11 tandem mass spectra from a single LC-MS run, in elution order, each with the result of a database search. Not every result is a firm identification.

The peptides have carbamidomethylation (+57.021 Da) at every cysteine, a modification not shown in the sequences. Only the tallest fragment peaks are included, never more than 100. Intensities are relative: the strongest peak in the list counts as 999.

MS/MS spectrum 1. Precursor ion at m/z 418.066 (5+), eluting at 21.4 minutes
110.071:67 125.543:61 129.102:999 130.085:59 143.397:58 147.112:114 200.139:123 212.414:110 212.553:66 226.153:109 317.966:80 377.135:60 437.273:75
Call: KLIPITIIKQVIQNVTHK - tentative
Ions assigned:
147.112 y1 +K
129.102 y1-H2O
130.085 y1-NH3
110.071 imm. H

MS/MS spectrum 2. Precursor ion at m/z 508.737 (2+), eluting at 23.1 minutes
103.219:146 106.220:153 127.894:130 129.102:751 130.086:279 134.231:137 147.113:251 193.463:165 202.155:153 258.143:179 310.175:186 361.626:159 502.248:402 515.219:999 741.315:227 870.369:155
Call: REGGDPEEK - good
Modified residues: none; Elemental formula: C40H65N13O18; Theoretical neutral mass: 1015.4571 Da; Species: Homo sapiens
Ions assigned:
147.113 y1 +K
502.248 y4 +PEE
515.219 b5
741.315 b7 +PE
129.102 y1-H2O
130.086 y1-NH3
258.143 y2-H2O

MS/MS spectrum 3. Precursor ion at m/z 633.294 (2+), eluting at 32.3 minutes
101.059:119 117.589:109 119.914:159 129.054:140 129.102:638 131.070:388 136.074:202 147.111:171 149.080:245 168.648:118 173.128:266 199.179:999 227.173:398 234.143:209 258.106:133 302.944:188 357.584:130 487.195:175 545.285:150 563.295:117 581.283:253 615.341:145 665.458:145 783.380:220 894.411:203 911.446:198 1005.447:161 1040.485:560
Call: no peptide assigned

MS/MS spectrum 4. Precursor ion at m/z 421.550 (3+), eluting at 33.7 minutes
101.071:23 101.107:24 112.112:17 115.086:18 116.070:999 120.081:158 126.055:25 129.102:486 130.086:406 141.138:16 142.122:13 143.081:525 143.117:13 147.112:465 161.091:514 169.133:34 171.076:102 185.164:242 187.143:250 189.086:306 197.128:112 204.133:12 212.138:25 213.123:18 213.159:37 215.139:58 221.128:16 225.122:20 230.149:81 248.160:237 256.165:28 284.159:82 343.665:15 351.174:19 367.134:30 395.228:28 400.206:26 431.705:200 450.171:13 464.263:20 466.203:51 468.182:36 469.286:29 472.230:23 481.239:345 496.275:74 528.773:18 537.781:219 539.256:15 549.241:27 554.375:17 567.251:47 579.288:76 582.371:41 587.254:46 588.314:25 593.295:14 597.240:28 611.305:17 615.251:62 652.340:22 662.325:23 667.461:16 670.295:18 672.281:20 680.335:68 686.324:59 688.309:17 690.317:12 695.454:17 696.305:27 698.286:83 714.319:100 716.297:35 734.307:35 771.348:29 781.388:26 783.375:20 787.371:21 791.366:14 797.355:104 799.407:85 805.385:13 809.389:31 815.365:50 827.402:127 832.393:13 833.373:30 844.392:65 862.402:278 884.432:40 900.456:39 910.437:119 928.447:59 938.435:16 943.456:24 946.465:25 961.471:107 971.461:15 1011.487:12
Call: unknown

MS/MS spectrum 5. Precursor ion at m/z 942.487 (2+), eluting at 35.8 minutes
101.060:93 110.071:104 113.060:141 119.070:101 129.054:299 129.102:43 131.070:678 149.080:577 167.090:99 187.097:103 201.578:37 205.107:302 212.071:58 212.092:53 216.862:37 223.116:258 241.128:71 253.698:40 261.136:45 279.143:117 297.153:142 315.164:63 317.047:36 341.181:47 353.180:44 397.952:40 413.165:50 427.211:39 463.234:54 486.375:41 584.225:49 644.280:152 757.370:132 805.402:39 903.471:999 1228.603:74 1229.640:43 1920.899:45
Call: no peptide assigned

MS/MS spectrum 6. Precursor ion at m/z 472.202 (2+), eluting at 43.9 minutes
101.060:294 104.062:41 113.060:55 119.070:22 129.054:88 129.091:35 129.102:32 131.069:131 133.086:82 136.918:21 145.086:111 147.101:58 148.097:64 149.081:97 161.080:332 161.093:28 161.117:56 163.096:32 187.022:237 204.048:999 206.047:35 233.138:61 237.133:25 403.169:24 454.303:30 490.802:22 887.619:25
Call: not identified

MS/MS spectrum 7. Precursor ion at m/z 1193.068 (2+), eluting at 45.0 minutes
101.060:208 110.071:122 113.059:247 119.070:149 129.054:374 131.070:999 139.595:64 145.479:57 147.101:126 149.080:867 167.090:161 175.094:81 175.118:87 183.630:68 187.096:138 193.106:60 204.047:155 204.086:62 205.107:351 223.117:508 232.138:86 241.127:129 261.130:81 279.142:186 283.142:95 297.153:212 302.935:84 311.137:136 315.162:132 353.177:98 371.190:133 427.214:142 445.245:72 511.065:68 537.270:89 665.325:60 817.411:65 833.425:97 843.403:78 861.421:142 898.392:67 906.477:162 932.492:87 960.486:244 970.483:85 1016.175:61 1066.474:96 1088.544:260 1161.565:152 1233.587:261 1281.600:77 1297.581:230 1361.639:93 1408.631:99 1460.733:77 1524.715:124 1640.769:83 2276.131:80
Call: YFLQATHVQPDDIGAHM[+15.9949]NVGR - good
Modified residues: oxidation on M17; Elemental formula: C104H157N31O32S; Theoretical neutral mass: 2384.1332 Da; Species: Homo sapiens
Ions assigned:
175.118 y1 +R
232.138 y2 +G
445.245 y4 +NV
970.483 y9
1297.581 y12 +PDD
1524.715 y14 +VQ
311.137 b2 +YF
861.421 b7
960.486 b8 +V
1088.544 b9 +Q
1233.587 y12-CH4SO
1361.639 y13-CH4SO
1408.631 y13-NH3
843.403 b7-H2O
283.142 a2
833.425 a7
932.492 a8
110.071 imm. H

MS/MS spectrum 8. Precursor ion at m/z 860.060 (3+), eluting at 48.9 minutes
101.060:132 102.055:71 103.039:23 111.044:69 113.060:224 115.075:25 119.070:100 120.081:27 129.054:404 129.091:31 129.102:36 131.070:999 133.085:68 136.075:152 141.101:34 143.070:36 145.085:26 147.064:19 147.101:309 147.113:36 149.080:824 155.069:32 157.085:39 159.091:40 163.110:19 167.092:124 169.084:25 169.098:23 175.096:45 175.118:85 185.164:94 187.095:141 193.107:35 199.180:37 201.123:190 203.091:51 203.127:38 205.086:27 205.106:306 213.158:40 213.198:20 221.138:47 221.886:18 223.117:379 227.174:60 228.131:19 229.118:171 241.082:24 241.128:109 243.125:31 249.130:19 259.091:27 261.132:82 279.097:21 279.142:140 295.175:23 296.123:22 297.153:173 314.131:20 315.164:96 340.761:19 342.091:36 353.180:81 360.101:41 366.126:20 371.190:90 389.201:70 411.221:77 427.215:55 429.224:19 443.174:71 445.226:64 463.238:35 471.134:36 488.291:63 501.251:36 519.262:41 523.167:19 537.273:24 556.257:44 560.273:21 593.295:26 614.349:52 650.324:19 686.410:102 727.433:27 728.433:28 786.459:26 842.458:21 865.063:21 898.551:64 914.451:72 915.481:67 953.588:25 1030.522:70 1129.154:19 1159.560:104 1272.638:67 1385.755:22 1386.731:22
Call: VEEDDYPSEELLEDENAINAKR - good
Modified residues: none; Elemental formula: C108H168N28O45; Theoretical neutral mass: 2577.1718 Da; Species: Homo sapiens
Ions assigned:
175.118 y1 +R
488.291 y4 +NAK
786.459 y7 +NAI
915.481 y8 +E
1030.522 y9 +D
1159.560 y10 +E
1272.638 y11 +L
1385.755 y12 +L
914.451 y16(2+)
229.118 b2 +VE
201.123 a2
102.055 imm. E
136.075 imm. Y

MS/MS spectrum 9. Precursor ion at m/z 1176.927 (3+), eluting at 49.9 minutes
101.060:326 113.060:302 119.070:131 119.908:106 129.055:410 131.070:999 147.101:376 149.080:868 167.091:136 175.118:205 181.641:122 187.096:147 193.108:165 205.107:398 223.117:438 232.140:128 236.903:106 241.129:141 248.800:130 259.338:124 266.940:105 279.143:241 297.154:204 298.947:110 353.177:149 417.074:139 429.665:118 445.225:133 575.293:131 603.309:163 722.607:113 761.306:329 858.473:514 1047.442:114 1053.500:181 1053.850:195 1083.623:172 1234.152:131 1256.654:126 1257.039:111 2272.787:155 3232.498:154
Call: no confident match

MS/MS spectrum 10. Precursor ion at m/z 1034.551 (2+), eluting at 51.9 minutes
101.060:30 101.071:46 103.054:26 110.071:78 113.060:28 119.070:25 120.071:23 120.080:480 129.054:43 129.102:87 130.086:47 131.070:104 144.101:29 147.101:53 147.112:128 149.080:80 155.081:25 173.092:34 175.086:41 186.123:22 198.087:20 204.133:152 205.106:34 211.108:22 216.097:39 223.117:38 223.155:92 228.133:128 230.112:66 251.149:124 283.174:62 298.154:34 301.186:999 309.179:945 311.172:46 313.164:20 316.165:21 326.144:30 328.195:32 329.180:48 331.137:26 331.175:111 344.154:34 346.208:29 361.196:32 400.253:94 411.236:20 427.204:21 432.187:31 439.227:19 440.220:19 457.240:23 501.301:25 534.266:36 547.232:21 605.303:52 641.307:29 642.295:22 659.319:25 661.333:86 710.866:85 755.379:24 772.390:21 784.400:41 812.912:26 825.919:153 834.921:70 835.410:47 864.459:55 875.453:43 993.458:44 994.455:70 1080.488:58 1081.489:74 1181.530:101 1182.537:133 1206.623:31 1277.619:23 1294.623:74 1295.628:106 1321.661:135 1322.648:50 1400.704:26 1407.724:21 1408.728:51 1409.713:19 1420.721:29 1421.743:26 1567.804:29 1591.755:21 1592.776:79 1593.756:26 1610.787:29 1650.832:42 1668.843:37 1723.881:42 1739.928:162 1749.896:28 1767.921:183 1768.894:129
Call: HIQTLRDWGVDVFTVPGK - firm
Modified residues: none; Elemental formula: C95H146N26O26; Theoretical neutral mass: 2067.0902 Da; Species: Escherichia coli
Ions assigned:
147.112 y1 +K
204.133 y2 +G
301.186 y3 +P
400.253 y4 +V
501.301 y5 +T
251.149 b2 +HI
864.459 b7
1206.623 b10 +WGV
1321.661 b11 +D
661.333 b11(2+)
1420.721 b12 +V
710.866 b12(2+)
1567.804 b13 +F
784.400 b13(2+)
1668.843 b14 +T
834.921 b14(2+)
1767.921 b15 +V
129.102 y1-H2O
130.086 y1-NH3
186.123 y2-H2O
283.174 y3-H2O
361.196 b3-H2O
1650.832 b14-H2O
825.919 b14-H2O(2+)
1749.896 b15-H2O
875.453 b15-H2O(2+)
223.155 a2
155.081 int PG
230.112 int QT
101.071 imm. Q
110.071 imm. H
120.080 imm. F

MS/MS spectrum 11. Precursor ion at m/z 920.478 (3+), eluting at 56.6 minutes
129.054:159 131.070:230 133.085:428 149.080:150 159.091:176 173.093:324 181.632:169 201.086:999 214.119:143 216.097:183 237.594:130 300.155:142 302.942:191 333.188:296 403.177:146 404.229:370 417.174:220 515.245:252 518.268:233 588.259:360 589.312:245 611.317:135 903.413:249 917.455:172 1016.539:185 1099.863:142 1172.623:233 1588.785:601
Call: unknown

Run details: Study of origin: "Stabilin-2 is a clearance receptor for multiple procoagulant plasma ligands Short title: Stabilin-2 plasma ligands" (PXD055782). organism=Homo sapiens. Sample details: material: cultured cells incubated with human plasma; treatment: human plasma and biotin (TurboID proximity labeling); extract: streptavidin pull-down of biotinylated proteins. Enzyme used for proteolysis: trypsin. Precursors were fragmented using HCD; instrument: Q Exactive.